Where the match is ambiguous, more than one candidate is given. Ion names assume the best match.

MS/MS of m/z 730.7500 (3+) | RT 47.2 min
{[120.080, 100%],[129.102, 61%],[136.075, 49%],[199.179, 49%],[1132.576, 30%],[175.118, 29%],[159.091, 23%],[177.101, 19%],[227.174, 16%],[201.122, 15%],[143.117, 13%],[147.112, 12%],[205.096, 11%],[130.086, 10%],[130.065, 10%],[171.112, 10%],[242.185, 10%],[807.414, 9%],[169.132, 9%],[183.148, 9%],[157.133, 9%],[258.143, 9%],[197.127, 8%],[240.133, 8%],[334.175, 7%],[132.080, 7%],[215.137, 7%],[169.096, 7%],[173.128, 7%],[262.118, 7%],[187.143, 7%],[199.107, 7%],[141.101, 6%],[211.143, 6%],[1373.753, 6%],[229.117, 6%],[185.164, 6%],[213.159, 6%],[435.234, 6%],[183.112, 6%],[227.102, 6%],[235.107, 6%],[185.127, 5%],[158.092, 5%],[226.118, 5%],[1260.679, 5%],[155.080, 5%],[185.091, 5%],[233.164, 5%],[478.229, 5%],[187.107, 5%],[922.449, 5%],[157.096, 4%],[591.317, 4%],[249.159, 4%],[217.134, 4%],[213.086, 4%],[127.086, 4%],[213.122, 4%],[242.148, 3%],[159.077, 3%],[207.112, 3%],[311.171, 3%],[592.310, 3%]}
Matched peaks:
y1: 175.118
y3: 435.234
y6: 807.414
y7: 922.449
y9: 1132.576
y10: 1260.679
y11: 1373.753
b2: 227.174
y1-17: 158.092
a2: 199.179
LSG-18 internal: 240.133
LSG internal: 258.143
GLY internal: 334.175
immonium Y: 136.075
Interpretation: ILSGLYGILKPLDLMQPYR (prob. 0.90)
Mods: none; Chemical formula: C103H168N24O26S; Calculated monoisotopic mass: 2189.2282 Da; Error: -0.0 ppm; Share of listed intensity explained: 32%; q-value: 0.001; Precursor neutral mass: 2189.228 Da

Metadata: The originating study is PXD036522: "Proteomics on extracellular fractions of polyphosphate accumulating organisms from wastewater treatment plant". An enrichment culture of polyphosphate accumulating organisms (dominated by Ca. Accumulibacter and Dechloromonas) was grown in an anaerobic-aerobic sequencing batch reactor simulating enhanced biological phosphate removal. The carbon source was switched to uniformly 13C-labelled acetate for 32 cycles (8 days), and biomass was sampled at the end of aerobic phases to follow 13C incorporation into extracellular polymeric substance proteins and estimate protein turnover. Freeze-dried biomass EPS extracted in 0.1 M NaOH at 80 °C, dialysed; bead beating in B-PER/TEAB, acetone precipitation, DTT/IAA, trypsin, Oasis HLB cleanup; label-free DDA shotgun proteomics on EASY nLC 1200 with Q Exactive Plus. Experimental condition: organism: polyphosphate accumulating organism enrichment (Ca. Accumulibacter, Dechloromonas); material: extracellular polymeric substances of enrichment biomass; treatment: 13C-acetate labelling; medium: mineral medium with acetate and yeast extract; setting: anaerobic-aerobic sequencing batch reactor, end of aerobic phase; extract: alkaline EPS extraction (0.1 M NaOH, 80 °C). Proteolysis: trypsin. The fragments were produced by HCD.